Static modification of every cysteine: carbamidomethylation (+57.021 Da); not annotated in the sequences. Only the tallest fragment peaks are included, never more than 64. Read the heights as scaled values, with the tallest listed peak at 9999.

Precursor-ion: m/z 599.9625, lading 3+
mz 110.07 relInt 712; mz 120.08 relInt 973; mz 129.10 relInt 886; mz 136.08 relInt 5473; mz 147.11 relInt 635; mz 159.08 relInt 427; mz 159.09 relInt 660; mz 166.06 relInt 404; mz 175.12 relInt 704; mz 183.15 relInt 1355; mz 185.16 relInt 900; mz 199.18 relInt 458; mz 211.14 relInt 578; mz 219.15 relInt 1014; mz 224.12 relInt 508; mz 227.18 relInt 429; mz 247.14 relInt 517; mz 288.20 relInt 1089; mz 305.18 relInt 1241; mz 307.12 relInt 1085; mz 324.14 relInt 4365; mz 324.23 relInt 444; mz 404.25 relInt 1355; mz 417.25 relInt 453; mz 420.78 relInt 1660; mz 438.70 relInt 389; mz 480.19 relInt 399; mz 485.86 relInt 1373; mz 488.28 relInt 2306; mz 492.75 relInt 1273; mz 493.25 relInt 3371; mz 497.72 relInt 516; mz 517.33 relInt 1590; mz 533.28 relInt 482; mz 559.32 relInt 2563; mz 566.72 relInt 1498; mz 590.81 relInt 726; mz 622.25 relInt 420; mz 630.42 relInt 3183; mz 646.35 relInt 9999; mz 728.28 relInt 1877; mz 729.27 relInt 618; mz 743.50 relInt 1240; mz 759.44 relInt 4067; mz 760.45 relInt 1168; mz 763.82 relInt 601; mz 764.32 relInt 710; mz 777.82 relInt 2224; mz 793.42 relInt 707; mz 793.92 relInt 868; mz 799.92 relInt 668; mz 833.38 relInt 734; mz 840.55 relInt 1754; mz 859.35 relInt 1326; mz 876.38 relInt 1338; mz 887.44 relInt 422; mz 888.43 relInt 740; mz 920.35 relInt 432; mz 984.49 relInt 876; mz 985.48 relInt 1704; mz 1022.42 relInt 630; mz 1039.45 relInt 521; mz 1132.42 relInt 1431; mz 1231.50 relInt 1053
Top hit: VFDK[+43.0058]DGNGYISAAELR
Match confidence: 80%
Competing matches: none
Fragment assignments:
| m/z | ion |
|---|---|
| 175.12 | y1 |
| 288.20 | y2 |
| 417.25 | y3 |
| 488.28 | y4 |
| 559.32 | y5 |
| 646.35 | y6 |
| 759.44 | y7 |
| 247.14 | b2 |
| 533.28 | b4 |
| 876.38 | b8 |
| 438.70 | b8++ |
| 1039.45 | b9 |
| 859.35 | b8-NH3 |
| 1022.42 | b9-NH3 |
| 219.15 | a2 |
| 120.08 | F immonium |
| 136.08 | Y immonium |

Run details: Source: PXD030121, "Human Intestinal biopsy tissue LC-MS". Source species: Homo sapiens. Sample conditions: material: colon biopsy tissue; clinical group: severe ulcerative colitis; treatment: none (no infliximab history). The digest was prepared with trypsin. Run on Orbitrap Exploris 480, fragmented with HCD.